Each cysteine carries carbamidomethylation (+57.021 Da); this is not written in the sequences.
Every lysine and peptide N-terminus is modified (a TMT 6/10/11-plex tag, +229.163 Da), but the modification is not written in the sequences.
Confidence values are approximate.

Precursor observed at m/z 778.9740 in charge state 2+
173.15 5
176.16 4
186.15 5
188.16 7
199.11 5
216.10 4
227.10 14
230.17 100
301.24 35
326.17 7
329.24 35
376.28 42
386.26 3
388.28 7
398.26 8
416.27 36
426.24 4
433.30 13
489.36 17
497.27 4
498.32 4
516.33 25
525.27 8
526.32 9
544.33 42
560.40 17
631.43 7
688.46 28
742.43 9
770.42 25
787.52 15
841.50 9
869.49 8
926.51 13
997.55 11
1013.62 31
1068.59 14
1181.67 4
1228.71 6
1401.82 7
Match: VSQPEVGAAIK
Posterior probability: 99%
Molecular formula: C64[13C]8H123N15[15N]2O20
Calculated mass: 1555.9339 Da
Error: -0.3 ppm
Share of listed intensity explained: 91%
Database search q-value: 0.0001
Protein match: Telomeric repeat-binding factor 2-interacting protein 1 (TERF2IP, Q9NYB0)
Residues: 306-316
Species: Homo sapiens
Stretches of unproven order: P4-E5
Matched peaks:
173.15 5 none
176.16 4 none
186.15 5 none
188.16 7 none
199.11 5 int PE-CO
216.10 4 int SQ
227.10 14 int PE
230.17 100 tag ion
301.24 35 a(1)
326.17 7 int PEV
329.24 35 b(1)
376.28 42 y(1)
386.26 3 none
388.28 7 a(2)
398.26 8 b(2)-H2O
416.27 36 b(2)
426.24 4 none
433.30 13 none
489.36 17 y(2)
497.27 4 none
498.32 4 none
516.33 25 a(3)
525.27 8 int PEVGAA
526.32 9 b(3)-H2O
544.33 42 b(3)
560.40 17 y(3)
631.43 7 y(4)
688.46 28 y(5)
742.43 9 a(5)
770.42 25 b(5)
787.52 15 y(6)
841.50 9 a(6)
869.49 8 b(6)
926.51 13 b(7)
997.55 11 b(8)
1013.62 31 y(8)
1068.59 14 b(9)
1181.67 4 b(10)
1228.71 6 y(10)
1401.82 7 none

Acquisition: Origin (species): Homo sapiens. The sample: material: secretome (cell culture supernatant). Digested with trypsin. Recorded on Q Exactive.